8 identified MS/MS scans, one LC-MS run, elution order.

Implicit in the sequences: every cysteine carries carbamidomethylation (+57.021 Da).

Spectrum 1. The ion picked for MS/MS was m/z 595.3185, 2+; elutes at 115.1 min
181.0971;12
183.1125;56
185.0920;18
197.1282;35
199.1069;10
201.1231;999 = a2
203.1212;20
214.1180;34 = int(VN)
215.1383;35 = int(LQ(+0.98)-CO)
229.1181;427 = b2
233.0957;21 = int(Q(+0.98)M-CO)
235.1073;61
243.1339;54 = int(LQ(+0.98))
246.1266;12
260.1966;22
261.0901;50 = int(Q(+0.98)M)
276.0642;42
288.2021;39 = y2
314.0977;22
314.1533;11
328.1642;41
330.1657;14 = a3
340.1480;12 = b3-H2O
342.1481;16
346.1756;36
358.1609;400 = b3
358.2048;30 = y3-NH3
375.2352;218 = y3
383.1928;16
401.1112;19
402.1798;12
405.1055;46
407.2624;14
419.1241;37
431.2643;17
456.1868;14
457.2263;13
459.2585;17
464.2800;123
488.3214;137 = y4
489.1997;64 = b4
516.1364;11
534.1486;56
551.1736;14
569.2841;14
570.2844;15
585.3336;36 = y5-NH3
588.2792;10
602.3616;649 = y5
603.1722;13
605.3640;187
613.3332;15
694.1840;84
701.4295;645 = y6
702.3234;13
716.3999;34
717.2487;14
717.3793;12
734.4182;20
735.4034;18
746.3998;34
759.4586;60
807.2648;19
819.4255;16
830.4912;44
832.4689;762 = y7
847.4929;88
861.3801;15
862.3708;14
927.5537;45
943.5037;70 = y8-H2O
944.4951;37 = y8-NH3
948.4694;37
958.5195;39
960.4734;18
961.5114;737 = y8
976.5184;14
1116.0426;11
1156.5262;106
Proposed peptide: DLQ(+0.98)MVNISLR [99%]
Measured neutral mass: 1188.622 Da
Likely also present: DCEECIQLEPTFIK (3+), giving 260.1966 y2, 276.0642 b2, 405.1055 b3, 407.2624 y3, 534.1486 b4, 605.3640 y5, 694.1840 b5, 807.2648 b6, 847.4929 y7

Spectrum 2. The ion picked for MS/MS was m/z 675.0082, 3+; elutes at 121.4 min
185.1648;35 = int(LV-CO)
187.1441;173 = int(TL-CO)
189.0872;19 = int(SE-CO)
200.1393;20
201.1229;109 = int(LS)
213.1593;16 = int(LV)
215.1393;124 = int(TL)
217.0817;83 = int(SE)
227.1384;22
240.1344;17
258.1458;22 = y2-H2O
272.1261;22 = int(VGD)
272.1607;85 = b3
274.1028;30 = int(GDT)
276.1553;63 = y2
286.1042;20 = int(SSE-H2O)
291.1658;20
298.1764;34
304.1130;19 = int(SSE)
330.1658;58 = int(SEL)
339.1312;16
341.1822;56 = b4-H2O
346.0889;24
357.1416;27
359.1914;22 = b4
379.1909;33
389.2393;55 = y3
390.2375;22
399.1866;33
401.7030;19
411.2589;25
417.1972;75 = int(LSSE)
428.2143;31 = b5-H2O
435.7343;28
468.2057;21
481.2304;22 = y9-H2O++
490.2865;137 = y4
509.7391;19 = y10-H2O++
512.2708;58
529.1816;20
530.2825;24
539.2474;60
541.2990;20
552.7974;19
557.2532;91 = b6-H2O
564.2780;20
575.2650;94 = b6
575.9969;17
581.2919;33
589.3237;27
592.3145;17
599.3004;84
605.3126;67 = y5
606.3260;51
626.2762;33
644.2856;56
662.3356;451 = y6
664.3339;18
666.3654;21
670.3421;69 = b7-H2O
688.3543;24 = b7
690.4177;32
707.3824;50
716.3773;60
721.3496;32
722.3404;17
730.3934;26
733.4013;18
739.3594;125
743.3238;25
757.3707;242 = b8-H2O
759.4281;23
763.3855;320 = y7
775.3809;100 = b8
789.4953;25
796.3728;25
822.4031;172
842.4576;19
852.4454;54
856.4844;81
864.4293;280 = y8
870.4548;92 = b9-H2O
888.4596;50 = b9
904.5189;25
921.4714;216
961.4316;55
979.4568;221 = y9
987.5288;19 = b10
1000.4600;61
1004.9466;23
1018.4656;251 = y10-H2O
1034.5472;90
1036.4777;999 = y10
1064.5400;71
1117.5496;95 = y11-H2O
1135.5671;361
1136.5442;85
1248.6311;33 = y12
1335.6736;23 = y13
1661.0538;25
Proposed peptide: SALSSELSLVGDTTGDTLEK [99%]
Measured neutral mass: 2022.003 Da

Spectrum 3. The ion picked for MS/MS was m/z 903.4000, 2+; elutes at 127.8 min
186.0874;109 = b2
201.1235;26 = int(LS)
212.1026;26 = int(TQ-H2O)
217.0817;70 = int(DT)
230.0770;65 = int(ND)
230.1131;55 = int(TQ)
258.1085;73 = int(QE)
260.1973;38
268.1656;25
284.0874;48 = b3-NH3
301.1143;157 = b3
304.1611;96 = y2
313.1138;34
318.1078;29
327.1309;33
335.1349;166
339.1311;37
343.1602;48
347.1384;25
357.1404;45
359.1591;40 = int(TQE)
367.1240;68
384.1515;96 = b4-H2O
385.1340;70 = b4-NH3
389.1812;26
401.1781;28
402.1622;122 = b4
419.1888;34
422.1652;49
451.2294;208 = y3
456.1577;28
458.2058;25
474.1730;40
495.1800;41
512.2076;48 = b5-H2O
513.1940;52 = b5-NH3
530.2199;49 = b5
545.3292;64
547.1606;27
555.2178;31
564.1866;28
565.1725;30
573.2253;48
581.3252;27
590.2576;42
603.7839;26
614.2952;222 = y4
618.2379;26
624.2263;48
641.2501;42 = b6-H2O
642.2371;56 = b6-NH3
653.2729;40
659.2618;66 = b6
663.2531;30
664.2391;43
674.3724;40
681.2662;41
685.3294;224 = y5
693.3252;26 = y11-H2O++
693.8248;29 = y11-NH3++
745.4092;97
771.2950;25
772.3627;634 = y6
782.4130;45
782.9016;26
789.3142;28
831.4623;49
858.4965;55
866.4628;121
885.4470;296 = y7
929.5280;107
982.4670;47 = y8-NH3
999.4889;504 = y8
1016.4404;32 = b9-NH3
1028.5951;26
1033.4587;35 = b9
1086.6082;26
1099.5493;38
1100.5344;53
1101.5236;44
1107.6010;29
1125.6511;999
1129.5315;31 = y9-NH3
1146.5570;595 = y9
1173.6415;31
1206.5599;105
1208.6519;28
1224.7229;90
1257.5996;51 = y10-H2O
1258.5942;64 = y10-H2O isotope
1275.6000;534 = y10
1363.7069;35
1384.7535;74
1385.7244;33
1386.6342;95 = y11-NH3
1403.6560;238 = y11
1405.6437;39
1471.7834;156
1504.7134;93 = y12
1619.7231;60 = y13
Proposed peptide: ANDTQEFNLSAYFER with an M+1 precursor [90%]
Measured neutral mass: 1804.785 Da (M+1 peak)

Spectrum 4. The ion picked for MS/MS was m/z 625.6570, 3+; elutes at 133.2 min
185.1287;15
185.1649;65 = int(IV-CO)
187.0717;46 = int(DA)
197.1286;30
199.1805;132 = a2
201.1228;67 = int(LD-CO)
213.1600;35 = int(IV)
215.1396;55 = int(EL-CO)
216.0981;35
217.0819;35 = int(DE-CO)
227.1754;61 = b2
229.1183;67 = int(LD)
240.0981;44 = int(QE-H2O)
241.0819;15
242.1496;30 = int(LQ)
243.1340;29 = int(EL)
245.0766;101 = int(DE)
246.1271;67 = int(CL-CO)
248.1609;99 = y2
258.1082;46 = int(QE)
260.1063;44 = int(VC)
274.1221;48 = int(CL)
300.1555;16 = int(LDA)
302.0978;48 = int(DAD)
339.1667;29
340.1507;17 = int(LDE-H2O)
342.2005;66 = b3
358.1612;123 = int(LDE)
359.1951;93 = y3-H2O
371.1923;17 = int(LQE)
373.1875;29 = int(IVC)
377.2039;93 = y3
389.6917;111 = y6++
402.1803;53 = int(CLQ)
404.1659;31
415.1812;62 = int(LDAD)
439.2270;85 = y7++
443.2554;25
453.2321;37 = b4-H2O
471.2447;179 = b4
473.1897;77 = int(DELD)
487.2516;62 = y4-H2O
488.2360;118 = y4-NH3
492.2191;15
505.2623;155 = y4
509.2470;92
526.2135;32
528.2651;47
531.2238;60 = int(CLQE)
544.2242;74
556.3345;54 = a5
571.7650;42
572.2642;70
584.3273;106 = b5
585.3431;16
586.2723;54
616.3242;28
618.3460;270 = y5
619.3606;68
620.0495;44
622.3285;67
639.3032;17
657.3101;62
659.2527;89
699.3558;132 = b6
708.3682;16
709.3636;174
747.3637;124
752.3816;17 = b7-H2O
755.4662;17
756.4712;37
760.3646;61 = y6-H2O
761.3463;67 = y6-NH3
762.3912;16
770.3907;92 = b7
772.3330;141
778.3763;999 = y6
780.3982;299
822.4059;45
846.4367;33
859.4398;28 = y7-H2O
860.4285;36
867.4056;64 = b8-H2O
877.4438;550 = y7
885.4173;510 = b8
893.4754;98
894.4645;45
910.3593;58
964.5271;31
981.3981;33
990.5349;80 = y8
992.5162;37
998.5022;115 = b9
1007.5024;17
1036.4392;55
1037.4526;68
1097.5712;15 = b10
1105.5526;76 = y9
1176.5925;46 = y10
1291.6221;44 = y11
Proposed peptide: ILDELDADIVCLQETK [99%]
Measured neutral mass: 1873.949 Da

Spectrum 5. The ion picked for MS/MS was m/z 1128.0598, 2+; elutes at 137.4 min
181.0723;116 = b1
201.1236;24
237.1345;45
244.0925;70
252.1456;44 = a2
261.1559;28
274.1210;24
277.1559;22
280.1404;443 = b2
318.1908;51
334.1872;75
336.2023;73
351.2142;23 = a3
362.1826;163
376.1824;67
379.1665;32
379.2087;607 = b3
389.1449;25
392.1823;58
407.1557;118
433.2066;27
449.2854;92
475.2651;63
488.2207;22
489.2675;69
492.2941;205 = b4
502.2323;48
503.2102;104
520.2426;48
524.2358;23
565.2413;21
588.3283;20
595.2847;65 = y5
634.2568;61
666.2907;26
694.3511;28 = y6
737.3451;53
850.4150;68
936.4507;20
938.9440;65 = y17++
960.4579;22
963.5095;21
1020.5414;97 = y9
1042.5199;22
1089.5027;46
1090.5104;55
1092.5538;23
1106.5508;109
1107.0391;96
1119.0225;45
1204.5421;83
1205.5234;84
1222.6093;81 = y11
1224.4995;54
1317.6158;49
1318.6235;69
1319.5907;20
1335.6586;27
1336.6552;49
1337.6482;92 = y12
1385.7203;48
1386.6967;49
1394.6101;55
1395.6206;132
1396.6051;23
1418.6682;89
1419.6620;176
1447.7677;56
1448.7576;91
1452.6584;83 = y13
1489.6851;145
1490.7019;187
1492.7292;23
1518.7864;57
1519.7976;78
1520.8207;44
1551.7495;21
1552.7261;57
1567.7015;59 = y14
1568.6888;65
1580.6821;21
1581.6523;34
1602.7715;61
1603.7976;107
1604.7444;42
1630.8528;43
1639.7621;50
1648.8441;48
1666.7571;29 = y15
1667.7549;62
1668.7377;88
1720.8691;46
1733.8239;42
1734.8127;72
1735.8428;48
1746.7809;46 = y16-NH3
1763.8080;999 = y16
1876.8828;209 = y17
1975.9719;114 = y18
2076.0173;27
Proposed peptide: (+43.01)-HVVLPVDDDSDLNVVASFDR [99%]
Measured neutral mass: 2254.105 Da

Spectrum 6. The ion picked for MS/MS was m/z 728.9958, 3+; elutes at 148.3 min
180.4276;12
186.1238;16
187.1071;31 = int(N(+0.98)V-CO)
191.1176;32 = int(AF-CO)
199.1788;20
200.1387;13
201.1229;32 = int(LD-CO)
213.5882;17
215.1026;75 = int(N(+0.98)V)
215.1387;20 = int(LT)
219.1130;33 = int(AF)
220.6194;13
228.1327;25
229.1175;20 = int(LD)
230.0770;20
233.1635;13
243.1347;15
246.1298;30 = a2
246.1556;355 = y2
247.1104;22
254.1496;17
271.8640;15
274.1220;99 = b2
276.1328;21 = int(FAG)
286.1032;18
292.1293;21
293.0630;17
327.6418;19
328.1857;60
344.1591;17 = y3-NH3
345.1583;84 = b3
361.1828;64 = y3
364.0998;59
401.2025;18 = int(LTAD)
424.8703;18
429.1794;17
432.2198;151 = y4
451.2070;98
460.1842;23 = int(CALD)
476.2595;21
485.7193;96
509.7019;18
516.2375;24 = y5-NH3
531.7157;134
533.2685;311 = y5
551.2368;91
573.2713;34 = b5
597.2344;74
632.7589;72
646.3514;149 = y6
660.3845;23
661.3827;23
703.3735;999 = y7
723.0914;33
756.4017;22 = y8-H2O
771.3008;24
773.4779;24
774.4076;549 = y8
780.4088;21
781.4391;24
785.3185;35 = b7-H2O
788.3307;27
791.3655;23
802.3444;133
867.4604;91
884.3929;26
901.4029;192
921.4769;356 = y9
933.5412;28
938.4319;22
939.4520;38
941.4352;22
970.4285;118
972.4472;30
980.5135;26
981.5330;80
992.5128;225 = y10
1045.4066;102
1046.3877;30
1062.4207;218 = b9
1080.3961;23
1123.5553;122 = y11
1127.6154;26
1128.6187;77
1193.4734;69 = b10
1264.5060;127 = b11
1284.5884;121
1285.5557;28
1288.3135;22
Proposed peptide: ICALDDN(+0.98)VCMAFAGLTADAR [98%]
Measured neutral mass: 2183.966 Da

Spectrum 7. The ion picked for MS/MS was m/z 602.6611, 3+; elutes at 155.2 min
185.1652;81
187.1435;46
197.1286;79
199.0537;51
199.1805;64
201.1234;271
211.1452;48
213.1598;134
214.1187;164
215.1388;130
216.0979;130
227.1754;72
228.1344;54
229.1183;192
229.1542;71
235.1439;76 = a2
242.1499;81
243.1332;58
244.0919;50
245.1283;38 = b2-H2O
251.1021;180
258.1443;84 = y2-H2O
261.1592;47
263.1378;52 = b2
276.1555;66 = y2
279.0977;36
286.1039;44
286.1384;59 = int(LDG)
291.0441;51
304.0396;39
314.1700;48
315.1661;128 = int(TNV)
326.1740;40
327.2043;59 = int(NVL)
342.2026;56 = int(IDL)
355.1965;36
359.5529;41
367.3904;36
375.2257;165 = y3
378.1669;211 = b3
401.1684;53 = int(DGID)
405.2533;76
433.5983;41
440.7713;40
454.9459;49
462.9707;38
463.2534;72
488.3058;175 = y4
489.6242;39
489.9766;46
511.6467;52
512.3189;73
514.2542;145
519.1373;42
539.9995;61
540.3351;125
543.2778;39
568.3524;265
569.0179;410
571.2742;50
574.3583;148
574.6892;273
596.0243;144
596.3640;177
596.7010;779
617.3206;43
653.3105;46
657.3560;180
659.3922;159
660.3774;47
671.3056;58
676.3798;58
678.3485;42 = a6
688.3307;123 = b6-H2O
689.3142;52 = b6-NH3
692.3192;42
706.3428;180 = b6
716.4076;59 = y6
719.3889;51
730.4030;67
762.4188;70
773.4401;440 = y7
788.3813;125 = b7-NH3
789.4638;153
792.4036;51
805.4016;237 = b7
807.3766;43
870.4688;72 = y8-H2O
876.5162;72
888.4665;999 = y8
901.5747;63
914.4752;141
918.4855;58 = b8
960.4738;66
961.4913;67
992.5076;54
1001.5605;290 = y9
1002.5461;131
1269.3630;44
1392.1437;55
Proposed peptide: VYDITNVLDGIDLVEK [99%]
Measured neutral mass: 1804.961 Da

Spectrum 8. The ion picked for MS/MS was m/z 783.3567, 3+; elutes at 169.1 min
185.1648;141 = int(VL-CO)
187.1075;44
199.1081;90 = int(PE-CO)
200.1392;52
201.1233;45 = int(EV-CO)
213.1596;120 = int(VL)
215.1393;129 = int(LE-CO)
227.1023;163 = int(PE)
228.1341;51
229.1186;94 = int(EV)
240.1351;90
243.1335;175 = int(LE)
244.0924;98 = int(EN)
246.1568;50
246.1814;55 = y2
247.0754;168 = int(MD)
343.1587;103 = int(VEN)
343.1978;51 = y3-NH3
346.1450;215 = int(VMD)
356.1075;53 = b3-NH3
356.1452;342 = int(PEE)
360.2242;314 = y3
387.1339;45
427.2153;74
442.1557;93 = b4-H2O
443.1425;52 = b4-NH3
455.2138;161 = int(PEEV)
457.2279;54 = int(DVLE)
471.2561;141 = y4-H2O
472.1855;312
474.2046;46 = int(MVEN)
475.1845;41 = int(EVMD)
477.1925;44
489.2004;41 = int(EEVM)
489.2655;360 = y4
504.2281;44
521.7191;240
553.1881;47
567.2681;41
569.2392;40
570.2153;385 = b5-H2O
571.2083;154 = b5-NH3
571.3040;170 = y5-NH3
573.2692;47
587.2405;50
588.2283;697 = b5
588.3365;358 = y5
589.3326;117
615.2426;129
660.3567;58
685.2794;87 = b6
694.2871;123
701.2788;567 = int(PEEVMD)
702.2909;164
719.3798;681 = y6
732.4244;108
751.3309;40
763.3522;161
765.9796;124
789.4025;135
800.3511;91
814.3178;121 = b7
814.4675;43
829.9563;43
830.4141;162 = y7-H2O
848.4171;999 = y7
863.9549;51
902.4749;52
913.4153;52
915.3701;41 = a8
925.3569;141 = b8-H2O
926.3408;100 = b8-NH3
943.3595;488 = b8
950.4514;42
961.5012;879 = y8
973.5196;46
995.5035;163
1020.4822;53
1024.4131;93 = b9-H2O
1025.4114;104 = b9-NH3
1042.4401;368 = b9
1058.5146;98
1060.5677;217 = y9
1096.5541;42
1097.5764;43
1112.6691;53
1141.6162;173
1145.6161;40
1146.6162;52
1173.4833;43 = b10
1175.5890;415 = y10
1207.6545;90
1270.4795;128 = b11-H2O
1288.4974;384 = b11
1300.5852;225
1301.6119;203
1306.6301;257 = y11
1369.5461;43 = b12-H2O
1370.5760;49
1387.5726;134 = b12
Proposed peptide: QQ(+0.98)DSQPEEVMDVLEMVENVK [95%]
Measured neutral mass: 2347.048 Da

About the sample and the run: The biological source of the sample is Homo sapiens. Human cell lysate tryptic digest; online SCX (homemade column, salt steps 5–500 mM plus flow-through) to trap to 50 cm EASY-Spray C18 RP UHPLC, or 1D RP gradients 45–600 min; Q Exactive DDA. Sample details: run type: fraction series; material: cell lysate tryptic digest; method: 2D SCX-RP UHPLC-MS/MS, long gradients; fraction: SCX 10 mM salt step. Cleaved with trypsin. Fragmented by HCD.